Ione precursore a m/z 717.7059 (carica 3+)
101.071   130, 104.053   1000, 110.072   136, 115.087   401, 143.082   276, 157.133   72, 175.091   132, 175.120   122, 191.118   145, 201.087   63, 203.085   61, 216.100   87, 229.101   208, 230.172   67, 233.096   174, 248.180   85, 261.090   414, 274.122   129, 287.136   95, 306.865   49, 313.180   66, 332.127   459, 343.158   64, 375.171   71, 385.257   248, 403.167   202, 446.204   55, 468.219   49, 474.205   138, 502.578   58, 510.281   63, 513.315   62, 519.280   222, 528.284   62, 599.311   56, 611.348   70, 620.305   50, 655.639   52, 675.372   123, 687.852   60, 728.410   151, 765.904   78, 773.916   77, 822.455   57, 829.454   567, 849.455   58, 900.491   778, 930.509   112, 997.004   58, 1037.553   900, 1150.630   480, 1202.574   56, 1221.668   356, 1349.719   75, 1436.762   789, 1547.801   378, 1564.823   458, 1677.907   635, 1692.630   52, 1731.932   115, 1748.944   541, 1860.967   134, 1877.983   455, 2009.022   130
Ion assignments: 175.12 y1 +R, 385.26 y3 +PL, 513.32 y4 +Q, 728.41 y6 +SQ, 829.45 y7 +T, 900.49 y8 +A, 1037.55 y9 +H, 519.28 y9²⁺, 1150.63 y10 +L, 1221.67 y11 +A, 611.35 y11²⁺, 1349.72 y12 +Q, 675.37 y12²⁺, 1436.76 y13 +S, 1564.82 y14 +Q, 1677.91 y15 +L, 1748.94 y16 +A, 1877.98 y17 +E, 2009.02 y18 +M, 143.08 b2 +AA, 274.12 b3 +M, 403.17 b4 +E, 474.21 b5 +A, 510.28 y9-H2O²⁺, 1547.80 y14-NH3, 773.92 y14-H2O²⁺, 1731.93 y16-NH3, 1860.97 y17-NH3, 115.09 a2, 375.17 a4, 175.09 int(AM-CO), 201.09 int(EA), 203.09 int(AM), 216.10 int(QS), 233.10 int(ME-CO), 261.09 int(ME), 287.14 int(SQA), 332.13 int(AME), 101.07 immonium Q, 104.05 immonium M, 110.07 immonium H
Best hit: AAMEALQSQALHATSQQPLR
Confidence: 99%
Not ruled out: nothing close
Modified residues: none
Chemical formula: C90H151N29O30S
Bonds covered: 16 of 19
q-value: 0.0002
Source protein: Septin-8 (Septin8, Q8CHH9)
Neutral mass: 2150.096 Da

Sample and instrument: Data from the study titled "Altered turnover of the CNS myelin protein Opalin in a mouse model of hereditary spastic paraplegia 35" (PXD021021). The analysed material came from Mus musculus. Sample conditions: material: brain myelin; mixed conditions: wild type and FA2H knockout at 6, 13 and 17 months. Protein cleavage by trypsin. What were the spectra measured on? LTQ Orbitrap Velos. These are deconvoluted peaks, so an ion of higher charge, the precursor included, can appear at its 1+ m/z.